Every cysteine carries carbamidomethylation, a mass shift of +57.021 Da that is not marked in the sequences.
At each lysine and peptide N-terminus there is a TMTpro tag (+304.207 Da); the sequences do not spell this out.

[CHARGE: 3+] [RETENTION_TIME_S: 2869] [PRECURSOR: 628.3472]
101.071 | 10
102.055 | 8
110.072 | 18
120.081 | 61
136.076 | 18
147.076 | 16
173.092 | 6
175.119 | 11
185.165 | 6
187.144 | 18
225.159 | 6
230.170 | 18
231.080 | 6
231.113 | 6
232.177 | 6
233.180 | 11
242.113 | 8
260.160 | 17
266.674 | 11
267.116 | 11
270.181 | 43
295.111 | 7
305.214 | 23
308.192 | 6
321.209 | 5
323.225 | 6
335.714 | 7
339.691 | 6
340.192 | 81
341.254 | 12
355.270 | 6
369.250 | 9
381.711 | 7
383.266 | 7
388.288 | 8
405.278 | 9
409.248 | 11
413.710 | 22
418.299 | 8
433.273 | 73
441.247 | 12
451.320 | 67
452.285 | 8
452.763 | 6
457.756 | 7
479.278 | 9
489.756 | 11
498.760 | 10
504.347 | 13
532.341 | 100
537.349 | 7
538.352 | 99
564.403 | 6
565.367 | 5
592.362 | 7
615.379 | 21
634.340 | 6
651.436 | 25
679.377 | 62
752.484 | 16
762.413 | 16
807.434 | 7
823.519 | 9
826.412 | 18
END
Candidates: {"QVM(+15.99)M(+15.99)FSATLSK": "confident"}
Formula: C70[13C]14H141N15[15N]4O24S2
Calculated mass: 1882.0189 Da
Share of listed intensity explained: 55%
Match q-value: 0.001
Protein's organism: Homo sapiens
Observed mass: 1882.020 Da
Annotated peaks: b2 (532.341), y2 (538.352), b1 (433.273), y1 (451.320), b3 (679.377), immonium F (120.081), y3 (651.436), tag ion (305.214), b3-CH4SO (615.379), b4 (826.412), y4 (752.484), b4-CH4SO (762.413), a2 (504.347), int(M(+15.99)F-CO) (267.116), immonium Q (101.071), y5 (823.519), a1 (405.278), int(M(+15.99)F) (295.111), int(AT) (173.092)

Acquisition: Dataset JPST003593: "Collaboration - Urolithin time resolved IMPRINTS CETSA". Taxonomy: Homo sapiens. Proteins were digested with trypsin. The instrument in this experiment was Q Exactive; ions were fragmented by HCD.